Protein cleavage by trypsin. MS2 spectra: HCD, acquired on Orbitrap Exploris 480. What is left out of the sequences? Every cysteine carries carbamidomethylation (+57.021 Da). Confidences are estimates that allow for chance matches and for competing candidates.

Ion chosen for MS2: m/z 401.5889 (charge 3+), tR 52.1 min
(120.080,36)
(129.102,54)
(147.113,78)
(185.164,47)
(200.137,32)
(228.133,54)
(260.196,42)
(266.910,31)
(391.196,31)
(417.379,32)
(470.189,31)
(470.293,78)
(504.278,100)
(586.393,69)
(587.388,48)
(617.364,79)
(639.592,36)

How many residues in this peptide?
A total of 10 residues.

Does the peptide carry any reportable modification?
Negative.

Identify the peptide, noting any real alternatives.
KFDLLVQVLK [99%]

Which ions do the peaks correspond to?
504.278	b4
617.364	b5
147.113	y1
470.293	y4-NH3
586.393	y5
129.102	y1-H2O
228.133	internal VQ
260.196	y2
120.080	immonium F
200.137	internal VQ-CO
391.196	b3

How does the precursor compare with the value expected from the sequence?
Calculated m/z 401.5884 implies an error of +1.2 ppm.

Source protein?
MIF4G domain-containing protein (ifg-1, A0A486WX07), residues 1096 to 1105.

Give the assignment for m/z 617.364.
m/z 617.364: b5, the first 5 residues (KFDLL), charge 1+.